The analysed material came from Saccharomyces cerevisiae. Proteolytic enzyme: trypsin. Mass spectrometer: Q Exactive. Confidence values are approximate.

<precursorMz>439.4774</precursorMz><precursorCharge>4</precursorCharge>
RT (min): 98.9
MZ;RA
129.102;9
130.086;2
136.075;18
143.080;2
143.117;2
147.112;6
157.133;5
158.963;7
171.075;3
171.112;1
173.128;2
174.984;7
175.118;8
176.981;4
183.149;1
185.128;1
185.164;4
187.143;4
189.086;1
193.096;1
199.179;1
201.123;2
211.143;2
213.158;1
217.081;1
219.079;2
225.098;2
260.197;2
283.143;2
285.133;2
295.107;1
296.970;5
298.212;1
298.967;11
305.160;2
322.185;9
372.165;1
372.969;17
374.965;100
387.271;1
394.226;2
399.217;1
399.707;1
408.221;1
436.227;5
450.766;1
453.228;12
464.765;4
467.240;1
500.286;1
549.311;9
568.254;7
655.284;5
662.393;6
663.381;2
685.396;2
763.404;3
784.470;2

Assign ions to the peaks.
y1 +R 175.118 | y2 +F 322.185 | y3 +M 453.228 | y4 +D 568.254 | y5 +S 655.284 | b7 2+ 408.221 | b8 2+ +L 464.765 | b9 2+ +A 500.286 | y2-NH3 305.160 | b7-H2O 2+ 399.217 | b7-NH3 2+ 399.707 | imm(Y) 136.075

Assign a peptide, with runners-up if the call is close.
  KATIHTYLATSDMFR (0.99)

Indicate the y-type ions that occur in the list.
y1, y2, y3, y4 and y5.

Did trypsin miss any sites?
1 in total, after K1.

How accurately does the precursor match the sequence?
The error is -0.9 ppm relative to the theoretical m/z of 439.4778.